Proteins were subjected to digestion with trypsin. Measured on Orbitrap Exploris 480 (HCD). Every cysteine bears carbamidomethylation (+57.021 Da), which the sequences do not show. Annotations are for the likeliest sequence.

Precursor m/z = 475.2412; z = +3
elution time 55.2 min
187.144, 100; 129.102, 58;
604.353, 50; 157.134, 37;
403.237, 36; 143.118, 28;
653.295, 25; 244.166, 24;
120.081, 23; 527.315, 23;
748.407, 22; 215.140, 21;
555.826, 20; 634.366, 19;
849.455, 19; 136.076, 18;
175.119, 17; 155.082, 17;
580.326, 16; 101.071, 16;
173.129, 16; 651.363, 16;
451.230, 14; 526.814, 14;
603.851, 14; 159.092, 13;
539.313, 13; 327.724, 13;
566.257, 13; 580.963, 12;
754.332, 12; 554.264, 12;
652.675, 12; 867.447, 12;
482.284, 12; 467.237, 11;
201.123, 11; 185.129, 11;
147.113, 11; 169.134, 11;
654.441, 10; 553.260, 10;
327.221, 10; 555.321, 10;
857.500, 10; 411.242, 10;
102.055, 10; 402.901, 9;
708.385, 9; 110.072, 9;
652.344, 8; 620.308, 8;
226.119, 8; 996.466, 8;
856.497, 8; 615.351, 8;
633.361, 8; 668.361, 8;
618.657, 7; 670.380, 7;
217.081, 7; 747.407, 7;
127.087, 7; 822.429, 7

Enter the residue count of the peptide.
The peptide has 12 residues.

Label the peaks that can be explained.
157.134 a2
653.295 y5
120.081 imm F
175.119 y1
451.230 y3
566.257 y4
754.332 y6
554.264 y9-NH3(2+)
185.129 b2
102.055 imm E
620.308 y10(2+)
226.119 y3(2+)
996.466 y8
670.380 b6

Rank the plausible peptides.
* ALDKELTSDFER (prob. 99%)

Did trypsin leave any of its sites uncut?
Missed after K4; count 1.

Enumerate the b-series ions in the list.
b2 and b6.

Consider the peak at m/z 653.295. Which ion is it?
The m/z 653.295 peak is y5, meaning the last 5 residues (SDFER), charge 1+.

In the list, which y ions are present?
y1, y3, y4, y5, y6, y8 and y10.